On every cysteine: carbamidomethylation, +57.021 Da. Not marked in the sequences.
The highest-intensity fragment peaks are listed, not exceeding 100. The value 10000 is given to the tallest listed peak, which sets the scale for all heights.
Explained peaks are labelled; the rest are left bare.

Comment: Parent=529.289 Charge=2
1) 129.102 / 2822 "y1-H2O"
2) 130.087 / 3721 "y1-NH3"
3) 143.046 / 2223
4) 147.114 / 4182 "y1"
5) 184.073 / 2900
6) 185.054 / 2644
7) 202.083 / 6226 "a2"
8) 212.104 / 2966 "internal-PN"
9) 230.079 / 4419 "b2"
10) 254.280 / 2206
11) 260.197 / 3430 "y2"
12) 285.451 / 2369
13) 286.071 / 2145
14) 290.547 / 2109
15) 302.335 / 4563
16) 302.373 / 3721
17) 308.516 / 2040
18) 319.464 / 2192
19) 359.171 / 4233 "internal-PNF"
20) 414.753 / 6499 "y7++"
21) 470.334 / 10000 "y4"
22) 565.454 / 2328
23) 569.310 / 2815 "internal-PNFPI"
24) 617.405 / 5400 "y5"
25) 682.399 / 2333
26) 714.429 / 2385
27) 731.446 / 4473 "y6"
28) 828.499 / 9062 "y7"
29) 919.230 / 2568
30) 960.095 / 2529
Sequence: NDPNFPILK (firm, 99%)
Chemical formula: C49H76N12O14
Calculated monoisotopic mass: 1056.5604 Da
Explained intensity: 63%
Bond coverage: 6 of 8
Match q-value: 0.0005
Organism: Saccharomyces cerevisiae
Order not fixed by the main ion series: N1-D2, P6-I7

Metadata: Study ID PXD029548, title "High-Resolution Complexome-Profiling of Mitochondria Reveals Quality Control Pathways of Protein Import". Source organism: Saccharomyces cerevisiae. Sample conditions: material: isolated mitochondria; extract: digitonin-solubilised protein complexes, blue native gel slice; fraction: gel slice 113. Peptides were generated by digestion with trypsin. Spectrometer: Orbitrap Exploris 480.